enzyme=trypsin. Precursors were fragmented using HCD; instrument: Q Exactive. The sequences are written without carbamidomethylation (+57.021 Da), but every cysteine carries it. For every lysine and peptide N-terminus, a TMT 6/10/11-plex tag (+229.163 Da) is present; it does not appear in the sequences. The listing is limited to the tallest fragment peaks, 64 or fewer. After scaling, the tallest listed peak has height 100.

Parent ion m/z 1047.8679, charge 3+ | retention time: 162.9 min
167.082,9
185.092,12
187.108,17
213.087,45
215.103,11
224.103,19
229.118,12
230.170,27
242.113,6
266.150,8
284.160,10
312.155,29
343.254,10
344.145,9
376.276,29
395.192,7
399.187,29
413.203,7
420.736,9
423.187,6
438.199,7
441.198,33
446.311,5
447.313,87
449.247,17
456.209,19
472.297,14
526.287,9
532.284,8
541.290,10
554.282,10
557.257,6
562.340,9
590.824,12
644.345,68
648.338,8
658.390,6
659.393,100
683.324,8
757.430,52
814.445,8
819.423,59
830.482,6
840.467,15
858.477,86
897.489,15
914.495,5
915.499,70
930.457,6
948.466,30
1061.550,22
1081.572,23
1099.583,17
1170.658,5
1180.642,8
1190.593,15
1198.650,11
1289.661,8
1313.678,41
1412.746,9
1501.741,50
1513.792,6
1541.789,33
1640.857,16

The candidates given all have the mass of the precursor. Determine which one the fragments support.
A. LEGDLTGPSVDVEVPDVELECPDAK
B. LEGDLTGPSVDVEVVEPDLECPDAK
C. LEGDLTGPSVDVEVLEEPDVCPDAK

Final answer: A, LEGDLTGPSVDVEVPDVELECPDAK. Ion matches (b and y): 22 for A, 20 for B and 18 for C.

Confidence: 99%
Peak identities:
  376.28 y1
  447.31 y2
  562.34 y3
  659.39 y4
  819.42 y5
  948.47 y6
  1061.55 y7
  1190.59 y8
  1289.66 y9
  1501.74 y11
  343.25 b1
  472.30 b2
  644.35 b4
  757.43 b5
  858.48 b6
  915.50 b7
  1099.58 b9
  1198.65 b10
  1313.68 b11
  1412.75 b12
  1541.79 b13
  1640.86 b14
  930.46 y6-H2O
  840.47 b6-H2O
  897.49 b7-H2O
  1081.57 b9-H2O
  1180.64 b10-H2O
  830.48 a6
  1170.66 a10
  1513.79 a13
  167.08 int. PS-H2O
  185.09 int. PS
  187.11 int. SV
  213.09 int. PD
  215.10 int. VD
  224.10 int. GPS-H2O
  229.12 int. DL
  242.11 int. GPS
  266.15 int. PSV-H2O
  284.16 int. PSV
  312.16 int. VPD
  344.15 int. DVE
  399.19 int. PSVD
  441.20 int. EVPD
  554.28 int. PDVEL
  683.32 int. PDVELE
  230.17 intact tag